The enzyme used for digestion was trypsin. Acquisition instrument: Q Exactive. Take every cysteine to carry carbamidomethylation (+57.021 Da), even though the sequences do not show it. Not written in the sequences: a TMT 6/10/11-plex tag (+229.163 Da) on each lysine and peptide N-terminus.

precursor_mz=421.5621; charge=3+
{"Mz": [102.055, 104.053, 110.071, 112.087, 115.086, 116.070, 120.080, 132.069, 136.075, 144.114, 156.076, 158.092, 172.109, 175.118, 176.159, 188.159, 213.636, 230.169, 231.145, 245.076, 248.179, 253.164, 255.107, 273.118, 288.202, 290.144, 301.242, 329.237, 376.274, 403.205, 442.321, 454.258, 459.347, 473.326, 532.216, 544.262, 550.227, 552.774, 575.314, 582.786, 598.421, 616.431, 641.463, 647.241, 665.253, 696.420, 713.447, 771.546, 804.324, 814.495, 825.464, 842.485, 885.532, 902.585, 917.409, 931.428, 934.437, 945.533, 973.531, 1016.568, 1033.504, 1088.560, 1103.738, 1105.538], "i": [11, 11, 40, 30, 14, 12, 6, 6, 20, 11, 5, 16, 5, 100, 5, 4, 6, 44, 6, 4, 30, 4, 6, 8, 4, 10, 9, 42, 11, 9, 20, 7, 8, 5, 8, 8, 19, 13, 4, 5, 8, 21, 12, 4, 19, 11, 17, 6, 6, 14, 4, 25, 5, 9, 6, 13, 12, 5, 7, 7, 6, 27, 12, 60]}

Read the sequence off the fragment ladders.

In neutral form, the 3+ precursor at m/z 421.5621 has a mass of 1261.664 Da.

y series, read from the C-terminus, starting from water plus a proton (19.018):
y1 175.118: +156.100 = R
y2 290.144: +115.026 = D
y4 550.227: +260.083 = a gap, perhaps E + M
y5 665.253: +115.026 = D
y7 934.437: +269.184 = a gap, perhaps L/I + R
Final y -> MH+: 328.23 = V with the terminal +229.16

Beginning at a proton (1.007), read the b ions from the N-terminus:
b1 329.237: +328.230 = V with the terminal +229.16
b2 442.321: +113.084 = L/I
b3 598.421: +156.100 = R
b4 713.447: +115.026 = D
b5 842.485: +129.038 = E
b6 973.531: +131.046 = M
b7 1088.560: +115.029 = D
Remaining mass between the last b ion and MH+ - H2O: 156.10 = R

With a calculated mass of 1261.665 Da, VIRDEMDR is the matched peptide. Note that the steps do not separate L from I.

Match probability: 0.99
Marked peaks: 102.055 E immonium | 104.053 M immonium | 112.087 R-NH3 immonium | 158.092 y1-NH3 | 175.118 y1 | 230.169 intact tag | 245.076 internal DE | 273.118 y2-NH3 | 290.144 y2 | 301.242 a1 | 329.237 b1 | 442.321 b2 | 532.216 y4-H2O | 550.227 y4 | 598.421 b3 | 647.241 y5-H2O | 665.253 y5 | 696.420 b4-NH3 | 713.447 b4 | 804.324 y6-NH3 | 814.495 a5 | 825.464 b5-NH3 | 842.485 b5 | 917.409 y7-NH3 | 934.437 y7 | 945.533 a6 | 973.531 b6 | 1088.560 b7